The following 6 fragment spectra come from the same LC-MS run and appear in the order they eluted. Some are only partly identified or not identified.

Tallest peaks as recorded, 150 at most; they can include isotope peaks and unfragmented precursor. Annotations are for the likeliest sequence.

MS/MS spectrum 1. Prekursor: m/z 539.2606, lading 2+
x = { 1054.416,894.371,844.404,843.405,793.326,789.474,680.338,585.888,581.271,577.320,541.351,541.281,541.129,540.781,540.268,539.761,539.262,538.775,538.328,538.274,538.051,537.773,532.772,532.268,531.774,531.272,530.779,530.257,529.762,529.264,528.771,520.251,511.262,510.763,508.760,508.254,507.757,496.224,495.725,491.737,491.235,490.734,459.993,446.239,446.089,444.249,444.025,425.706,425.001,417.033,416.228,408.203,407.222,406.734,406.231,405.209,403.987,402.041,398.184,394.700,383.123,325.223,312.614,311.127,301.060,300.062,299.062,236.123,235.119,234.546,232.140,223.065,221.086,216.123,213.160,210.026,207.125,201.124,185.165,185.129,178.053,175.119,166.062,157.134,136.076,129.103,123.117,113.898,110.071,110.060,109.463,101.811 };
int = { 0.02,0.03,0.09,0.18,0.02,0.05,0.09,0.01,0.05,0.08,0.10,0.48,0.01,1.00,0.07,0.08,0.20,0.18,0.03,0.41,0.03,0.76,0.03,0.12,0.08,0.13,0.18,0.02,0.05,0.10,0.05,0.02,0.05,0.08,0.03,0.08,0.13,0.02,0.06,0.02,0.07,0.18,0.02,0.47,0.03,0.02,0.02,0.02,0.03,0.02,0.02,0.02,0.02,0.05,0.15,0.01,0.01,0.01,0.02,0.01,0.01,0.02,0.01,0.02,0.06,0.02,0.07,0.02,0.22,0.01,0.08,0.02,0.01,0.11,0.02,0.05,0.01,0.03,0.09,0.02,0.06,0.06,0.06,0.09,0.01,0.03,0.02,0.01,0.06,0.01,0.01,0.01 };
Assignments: 175.119 [y1]; 232.140 [y2]; 581.271 [y5]; 680.338 [y6]; 843.405 [y7]; 490.734 [y8(2+)]; 235.119 [b2]; 398.184 [b3]; 207.125 [a2]; 530.257 [precursor-H2O(2+)]; 539.262 [precursor(2+)]; 110.071 [Imm-H]; 136.076 [Imm-Y]; 236.123 [b2 M+1]; 491.235 [y8(2+) M+1]; 491.737 [y8(2+) M+2]; 539.761 [precursor(2+) M+1]; 844.404 [y7 M+1]
Proposed sequence: PHYVSFDGR
Probability: 0.99
Mods: none
Theoretical neutral mass: 1076.5039 Da
Precursor error: +2.5 ppm
Cleavages seen: 6 of 8
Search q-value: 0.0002
From protein: IgGFc-binding protein (FCGBP, Q9Y6R7)
Order not shown by the fragments: S5-D7

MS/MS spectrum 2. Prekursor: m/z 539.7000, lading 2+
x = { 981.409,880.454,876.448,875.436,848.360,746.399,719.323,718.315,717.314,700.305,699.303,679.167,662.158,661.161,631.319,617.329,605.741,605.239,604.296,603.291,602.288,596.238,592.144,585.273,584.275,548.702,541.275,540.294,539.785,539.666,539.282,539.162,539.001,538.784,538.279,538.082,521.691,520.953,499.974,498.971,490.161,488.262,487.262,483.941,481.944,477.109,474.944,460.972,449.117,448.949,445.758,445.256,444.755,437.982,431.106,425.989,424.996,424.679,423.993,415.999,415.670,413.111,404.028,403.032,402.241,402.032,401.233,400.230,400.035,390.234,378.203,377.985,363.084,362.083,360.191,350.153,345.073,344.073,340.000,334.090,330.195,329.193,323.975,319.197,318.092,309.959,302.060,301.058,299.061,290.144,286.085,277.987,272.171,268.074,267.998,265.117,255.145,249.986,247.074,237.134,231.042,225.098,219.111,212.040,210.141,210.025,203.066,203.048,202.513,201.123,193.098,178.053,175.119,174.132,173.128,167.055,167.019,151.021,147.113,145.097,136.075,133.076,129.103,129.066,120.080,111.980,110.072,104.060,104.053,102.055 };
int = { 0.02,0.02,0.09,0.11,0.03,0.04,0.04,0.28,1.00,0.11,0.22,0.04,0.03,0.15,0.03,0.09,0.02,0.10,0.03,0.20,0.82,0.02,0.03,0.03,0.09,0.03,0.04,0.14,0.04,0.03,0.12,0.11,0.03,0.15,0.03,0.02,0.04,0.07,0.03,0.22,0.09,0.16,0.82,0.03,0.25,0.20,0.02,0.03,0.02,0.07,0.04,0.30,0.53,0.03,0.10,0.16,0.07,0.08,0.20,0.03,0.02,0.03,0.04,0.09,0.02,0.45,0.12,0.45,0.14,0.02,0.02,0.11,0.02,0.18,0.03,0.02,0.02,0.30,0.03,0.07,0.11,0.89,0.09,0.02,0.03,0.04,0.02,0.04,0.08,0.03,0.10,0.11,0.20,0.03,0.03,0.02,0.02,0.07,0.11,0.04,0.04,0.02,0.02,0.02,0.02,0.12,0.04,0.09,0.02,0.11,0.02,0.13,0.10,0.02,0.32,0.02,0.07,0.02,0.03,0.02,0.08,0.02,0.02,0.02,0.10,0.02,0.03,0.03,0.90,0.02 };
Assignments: 175.119 [y1]; 272.171 [y2]; 329.193 [y3]; 400.230 [y4]; 487.262 [y5]; 602.288 [y6]; 717.314 [y7]; 848.360 [y8]; 424.679 [y8(2+)]; 231.042 [b2]; 362.083 [b3]; 477.109 [b4]; 679.167 [b6]; 255.145 [y2-NH3]; 584.275 [y6-H2O]; 699.303 [y7-H2O]; 350.153 [y7-H2O(2+)]; 344.073 [b3-H2O]; 661.161 [b6-H2O]; 203.048 [a2]; 334.090 [a3]; 449.117 [a4]; 129.066 [internal AG]; 203.066 [internal DS]; 247.074 [internal MD]; 318.092 [internal DDS]; 104.053 [Imm-M]; 330.195 [y3 M+1]; 345.073 [b3-H2O M+1]; 363.084 [b3 M+1]; 401.233 [y4 M+1]; 488.262 [y5 M+1]; 585.273 [y6-H2O M+1]; 603.291 [y6 M+1]; 604.296 [y6 M+2]; 662.158 [b6-H2O M+1]; 700.305 [y7-H2O M+1]; 718.315 [y7 M+1]; 719.323 [y7 M+2]
Proposed sequence: C[+39.9949]SMDDSAGPR
Probability: 0.75
Other possibilities: something unlisted, 0.25

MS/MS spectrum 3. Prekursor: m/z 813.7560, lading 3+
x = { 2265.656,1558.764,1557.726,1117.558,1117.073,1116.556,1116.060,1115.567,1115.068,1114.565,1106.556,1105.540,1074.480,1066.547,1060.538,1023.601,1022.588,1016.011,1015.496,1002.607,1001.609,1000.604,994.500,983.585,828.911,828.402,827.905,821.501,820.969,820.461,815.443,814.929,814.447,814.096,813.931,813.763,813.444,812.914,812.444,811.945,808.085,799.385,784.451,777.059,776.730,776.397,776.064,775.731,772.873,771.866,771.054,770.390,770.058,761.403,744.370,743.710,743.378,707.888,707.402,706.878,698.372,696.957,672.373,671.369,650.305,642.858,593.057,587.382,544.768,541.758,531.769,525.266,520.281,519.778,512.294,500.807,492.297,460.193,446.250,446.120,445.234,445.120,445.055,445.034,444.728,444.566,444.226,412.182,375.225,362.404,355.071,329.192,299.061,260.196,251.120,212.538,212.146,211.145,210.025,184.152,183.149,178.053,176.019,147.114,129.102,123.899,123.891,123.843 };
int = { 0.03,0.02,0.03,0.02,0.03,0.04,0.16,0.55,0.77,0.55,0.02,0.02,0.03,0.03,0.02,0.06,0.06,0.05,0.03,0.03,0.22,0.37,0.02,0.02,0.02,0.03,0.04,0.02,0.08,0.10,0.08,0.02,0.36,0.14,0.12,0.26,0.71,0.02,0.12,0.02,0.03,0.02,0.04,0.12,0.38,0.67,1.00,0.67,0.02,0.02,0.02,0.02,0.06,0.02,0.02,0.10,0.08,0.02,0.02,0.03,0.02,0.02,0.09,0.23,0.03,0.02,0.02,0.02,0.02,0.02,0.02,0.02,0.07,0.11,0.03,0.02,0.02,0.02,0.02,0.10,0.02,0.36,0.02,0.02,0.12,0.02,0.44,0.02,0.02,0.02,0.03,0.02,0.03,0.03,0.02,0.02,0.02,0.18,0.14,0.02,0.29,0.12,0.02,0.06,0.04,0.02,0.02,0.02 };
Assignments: 147.114 [y1]; 260.196 [y2]; 375.225 [y3]; 671.369 [y6]; 784.451 [y7]; 1015.496 [y17(2+)]; 1114.565 [y19(2+)]; 743.378 [y19(3+)]; 775.731 [y20(3+)]; 211.145 [b2]; 827.905 [b14(2+)]; 129.102 [y1-H2O]; 761.403 [y13-H2O(2+)]; 1105.540 [y19-H2O(2+)]; 183.149 [a2]; 412.182 [internal PAQD]; 525.266 [internal PAQDI]; 184.152 [a2 M+1]; 212.146 [b2 M+1]; 672.373 [y6 M+1]; 743.710 [y19(3+) M+1]; 776.064 [y20(3+) M+1]; 776.397 [y20(3+) M+2]; 776.730 [y20(3+) M+3]; 828.402 [b14(2+) M+1]; 828.911 [b14(2+) M+2]; 1115.068 [y19(2+) M+1]; 1115.567 [y19(2+) M+2]; 1116.060 [y19(2+) M+3]
Proposed sequence: LPPTTTC[+57.0215]QQQKEELLPAQDIK selected as M+1
Probability: 0.35
Other possibilities: LPPTTTC[+57.0215]QQQ[+0.9840]KEELLPAQDIK, 0.25; LPPTTTC[+57.0215]QQ[+0.9840]QKEELLPAQDIK, 0.10; LPPTTTC[+57.0215]Q[+0.9840]QQKEELLPAQDIK, 0.10; something unlisted, 0.20

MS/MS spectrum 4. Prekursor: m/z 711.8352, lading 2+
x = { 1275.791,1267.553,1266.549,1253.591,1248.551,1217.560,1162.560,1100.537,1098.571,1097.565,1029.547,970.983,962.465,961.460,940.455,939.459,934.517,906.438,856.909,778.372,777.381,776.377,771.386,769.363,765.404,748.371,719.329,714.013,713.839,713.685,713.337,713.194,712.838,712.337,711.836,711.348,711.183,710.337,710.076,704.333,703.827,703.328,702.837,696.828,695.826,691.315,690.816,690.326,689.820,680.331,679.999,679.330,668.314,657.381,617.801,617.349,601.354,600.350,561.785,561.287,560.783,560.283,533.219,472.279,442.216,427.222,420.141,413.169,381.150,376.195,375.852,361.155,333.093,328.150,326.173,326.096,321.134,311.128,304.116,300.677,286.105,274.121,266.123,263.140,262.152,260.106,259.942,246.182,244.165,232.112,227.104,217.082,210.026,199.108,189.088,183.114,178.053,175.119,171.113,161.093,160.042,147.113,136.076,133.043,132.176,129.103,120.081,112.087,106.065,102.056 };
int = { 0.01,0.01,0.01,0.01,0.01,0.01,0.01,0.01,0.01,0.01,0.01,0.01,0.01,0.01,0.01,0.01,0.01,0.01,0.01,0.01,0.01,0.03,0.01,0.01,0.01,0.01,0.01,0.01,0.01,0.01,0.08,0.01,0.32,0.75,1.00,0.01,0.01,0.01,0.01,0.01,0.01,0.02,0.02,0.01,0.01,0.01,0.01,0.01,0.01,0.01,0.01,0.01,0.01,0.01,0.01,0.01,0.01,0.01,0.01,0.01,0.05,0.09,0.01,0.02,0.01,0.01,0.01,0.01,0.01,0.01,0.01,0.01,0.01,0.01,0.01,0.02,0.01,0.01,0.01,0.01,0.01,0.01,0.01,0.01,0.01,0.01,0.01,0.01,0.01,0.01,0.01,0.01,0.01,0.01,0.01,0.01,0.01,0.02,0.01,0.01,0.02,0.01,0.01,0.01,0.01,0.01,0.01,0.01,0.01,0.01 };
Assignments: 175.119 [y1]; 262.152 [y2]; 376.195 [y3]; 617.349 [y5]; 934.517 [y8]; 1097.565 [y9]; 617.801 [y10(2+)]; 668.314 [y11(2+)]; 189.088 [b2]; 326.096 [b3]; 1248.551 [b11]; 1217.560 [y10-NH3]; 161.093 [a2]; 702.837 [precursor-H2O(2+)]; 703.328 [precursor-NH3(2+)]; 711.836 [precursor(2+)]; 112.087 [Imm-R-NH3]; 120.081 [Imm-F]; 136.076 [Imm-Y]; 703.827 [precursor-NH3(2+) M+1]; 704.333 [precursor-NH3(2+) M+2]; 712.337 [precursor(2+) M+1]; 712.838 [precursor(2+) M+2]; 713.337 [precursor(2+) M+3]; 1098.571 [y9 M+1]
Proposed sequence: STDYGIFQINSR and a sodium ion in place of a proton (+21.982 Da), position not fixed by the fragments
Probability: 0.60
Other possibilities: something unlisted, 0.40

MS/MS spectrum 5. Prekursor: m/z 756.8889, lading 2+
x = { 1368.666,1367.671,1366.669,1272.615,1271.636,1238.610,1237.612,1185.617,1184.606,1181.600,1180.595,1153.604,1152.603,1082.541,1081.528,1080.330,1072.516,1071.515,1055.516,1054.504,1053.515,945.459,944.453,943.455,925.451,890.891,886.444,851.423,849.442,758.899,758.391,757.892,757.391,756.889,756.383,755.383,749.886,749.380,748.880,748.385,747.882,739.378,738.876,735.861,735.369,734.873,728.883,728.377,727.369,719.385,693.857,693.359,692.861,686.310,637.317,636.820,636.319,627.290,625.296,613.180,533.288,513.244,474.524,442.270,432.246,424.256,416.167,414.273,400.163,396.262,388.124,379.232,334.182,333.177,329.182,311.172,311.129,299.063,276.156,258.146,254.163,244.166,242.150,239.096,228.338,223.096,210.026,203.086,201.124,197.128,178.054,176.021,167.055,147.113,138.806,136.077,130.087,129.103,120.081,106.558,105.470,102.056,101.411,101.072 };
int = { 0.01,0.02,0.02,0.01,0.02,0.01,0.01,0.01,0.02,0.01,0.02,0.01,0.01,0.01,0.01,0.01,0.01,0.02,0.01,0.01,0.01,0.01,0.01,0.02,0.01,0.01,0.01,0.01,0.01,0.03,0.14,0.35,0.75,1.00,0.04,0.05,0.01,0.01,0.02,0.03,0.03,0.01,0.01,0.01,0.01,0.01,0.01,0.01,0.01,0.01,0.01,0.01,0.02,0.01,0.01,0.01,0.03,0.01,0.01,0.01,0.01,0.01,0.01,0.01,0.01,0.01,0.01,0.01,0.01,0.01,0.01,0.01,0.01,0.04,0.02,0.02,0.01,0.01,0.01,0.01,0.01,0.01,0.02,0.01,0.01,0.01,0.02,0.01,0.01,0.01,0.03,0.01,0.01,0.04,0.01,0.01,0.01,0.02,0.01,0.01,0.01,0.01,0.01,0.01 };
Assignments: none made
Proposed sequence: unassigned

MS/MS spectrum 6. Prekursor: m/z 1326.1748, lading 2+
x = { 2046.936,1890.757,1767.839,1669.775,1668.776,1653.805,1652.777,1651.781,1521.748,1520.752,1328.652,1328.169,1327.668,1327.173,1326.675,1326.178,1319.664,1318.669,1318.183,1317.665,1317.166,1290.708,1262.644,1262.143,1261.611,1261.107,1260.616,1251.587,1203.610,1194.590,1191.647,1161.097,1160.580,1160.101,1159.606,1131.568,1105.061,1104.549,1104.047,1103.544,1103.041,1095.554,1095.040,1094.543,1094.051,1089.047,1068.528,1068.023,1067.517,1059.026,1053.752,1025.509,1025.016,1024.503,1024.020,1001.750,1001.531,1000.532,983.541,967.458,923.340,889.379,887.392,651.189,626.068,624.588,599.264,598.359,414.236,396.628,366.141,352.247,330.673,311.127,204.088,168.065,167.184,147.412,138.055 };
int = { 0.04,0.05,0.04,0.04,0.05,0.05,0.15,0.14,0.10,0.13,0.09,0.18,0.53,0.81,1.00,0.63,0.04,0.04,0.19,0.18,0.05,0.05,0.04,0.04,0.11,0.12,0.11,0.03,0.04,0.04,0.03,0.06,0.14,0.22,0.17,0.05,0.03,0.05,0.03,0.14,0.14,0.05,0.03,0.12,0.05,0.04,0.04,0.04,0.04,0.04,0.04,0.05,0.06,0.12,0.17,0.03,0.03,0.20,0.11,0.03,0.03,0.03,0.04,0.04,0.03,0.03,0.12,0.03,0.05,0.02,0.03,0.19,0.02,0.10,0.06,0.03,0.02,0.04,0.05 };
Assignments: 1000.532 [y10]; 1131.568 [y11]; 1668.776 [y16]; 1767.839 [y17]; 1262.143 [y25(2+)]; 414.236 [b4]; 598.359 [b6]; 983.541 [b10]; 1191.647 [b12]; 1290.708 [b13]; 1520.752 [b15]; 1651.781 [b16]; 967.458 [b19(2+)]; 1024.020 [b20(2+)]; 1067.517 [b21(2+)]; 1103.041 [b22(2+)]; 1159.606 [b23(2+)]; 1260.616 [b25(2+)]; 1059.026 [b21-NH3(2+)]; 1094.051 [b22-H2O(2+)]; 1094.543 [b22-NH3(2+)]; 1194.590 [b24-NH3(2+)]; 1251.587 [b25-H2O(2+)]; 1317.166 [precursor-H2O(2+)]; 1317.665 [precursor-NH3(2+)]; 1001.531 [y10 M+1]; 1068.023 [b21(2+) M+1]; 1068.528 [b21(2+) M+2]; 1095.040 [b22-NH3(2+) M+1]; 1103.544 [b22(2+) M+1]; 1104.047 [b22(2+) M+2]; 1104.549 [b22(2+) M+3]; 1160.101 [b23(2+) M+1]; 1261.107 [b25(2+) M+1]; 1261.611 [b25(2+) M+2]; 1262.644 [y25(2+) M+1]; 1521.748 [b15 M+1]; 1652.777 [b16 M+1]; 1669.775 [y16 M+1]
Proposed sequence: KVADALTNAVAHVDDMPNALSALSDL
Probability: 0.99
Mods: none
Theoretical neutral mass: 2650.3272 Da
Precursor error: +2.9 ppm
Cleavages seen: 15 of 25
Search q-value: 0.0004
From protein: Hemoglobin subunit alpha (HBA1, P69905)
Order not shown by the fragments: V2-D4, A5-L6, T7-A9, A11-H12, P17-A19, S24-D25

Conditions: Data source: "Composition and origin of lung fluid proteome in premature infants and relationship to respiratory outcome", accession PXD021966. The sample was obtained from Homo sapiens. Experimental condition: material: tracheal aspirate; clinical group: intubated premature infant with lung injury. Proteolysis: trypsin. Setup: Q Exactive, HCD.